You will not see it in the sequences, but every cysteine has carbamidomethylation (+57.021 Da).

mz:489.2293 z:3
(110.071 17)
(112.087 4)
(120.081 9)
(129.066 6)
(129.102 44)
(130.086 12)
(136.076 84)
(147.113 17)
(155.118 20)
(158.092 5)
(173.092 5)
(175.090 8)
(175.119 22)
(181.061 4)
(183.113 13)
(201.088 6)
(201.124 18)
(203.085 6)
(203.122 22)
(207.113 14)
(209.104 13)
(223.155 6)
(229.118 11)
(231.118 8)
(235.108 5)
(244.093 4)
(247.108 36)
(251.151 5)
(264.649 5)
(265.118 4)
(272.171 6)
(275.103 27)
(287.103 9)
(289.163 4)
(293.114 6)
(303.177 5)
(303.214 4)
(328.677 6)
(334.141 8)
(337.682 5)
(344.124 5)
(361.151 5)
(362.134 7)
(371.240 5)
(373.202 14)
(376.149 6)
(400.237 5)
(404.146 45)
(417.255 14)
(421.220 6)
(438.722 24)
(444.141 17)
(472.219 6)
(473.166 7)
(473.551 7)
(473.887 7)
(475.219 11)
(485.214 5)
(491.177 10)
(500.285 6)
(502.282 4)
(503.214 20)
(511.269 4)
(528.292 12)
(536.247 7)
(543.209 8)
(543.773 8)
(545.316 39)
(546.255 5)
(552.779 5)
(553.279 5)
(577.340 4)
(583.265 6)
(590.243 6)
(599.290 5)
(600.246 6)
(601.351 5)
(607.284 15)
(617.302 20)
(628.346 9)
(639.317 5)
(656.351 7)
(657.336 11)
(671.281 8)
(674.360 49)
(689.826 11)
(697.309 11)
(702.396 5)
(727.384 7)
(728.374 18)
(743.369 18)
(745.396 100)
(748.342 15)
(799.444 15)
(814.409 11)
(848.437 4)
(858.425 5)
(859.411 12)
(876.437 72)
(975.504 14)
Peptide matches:
#1 SQ(-nh3)YEVMAEQNRK - favoured
Precursor neutral mass: 1464.666 Da
Explained peaks: 147.11 y1 | 303.21 y2 | 417.26 y3 | 545.32 y4 | 674.36 y5 | 337.68 y5²⁺ | 745.40 y6 | 373.20 y6²⁺ | 876.44 y7 | 438.72 y7²⁺ | 975.50 y8 | 552.78 y9²⁺ | 689.83 y11²⁺ | 362.13 b3 | 491.18 b4 | 590.24 b5 | 129.10 y1-H2O | 130.09 y1-NH3 | 528.29 y4-NH3 | 264.65 y4-NH3²⁺ | 656.35 y5-H2O | 657.34 y5-NH3 | 328.68 y5-H2O²⁺ | 727.38 y6-H2O | 728.37 y6-NH3 | 858.43 y7-H2O | 859.41 y7-NH3 | 543.77 y9-H2O²⁺ | 181.06 b2-H2O | 344.12 b3-H2O | 473.17 b4-H2O | 334.14 a3 | 173.09 AE-CO internal | 175.09 MA-CO internal | 201.09 AE internal | 201.12 EV-CO internal | 203.09 MA internal | 203.12 VM-CO internal | 229.12 EV internal | 231.12 VM internal | 247.11 Q(-nh3)Y-CO internal | 265.12 YE-CO internal | 275.10 Q(-nh3)Y internal | 293.11 YE internal | 404.15 Q(-nh3)YE internal | 503.21 Q(-nh3)YEV internal | 112.09 R-NH3 immonium | 136.08 Y immonium | 553.28 y9²⁺ M+1

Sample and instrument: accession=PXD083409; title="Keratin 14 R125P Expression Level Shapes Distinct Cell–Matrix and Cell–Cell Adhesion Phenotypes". Species sampled: Homo sapiens. The sample: material: integrin adhesion complexes from keratinocytes; time: 72 h culture; extract: DTBP-crosslinked integrin adhesion complex isolation, in-gel trypsin digestion. Protease: trypsin. What were the spectra measured on? Q Exactive HF.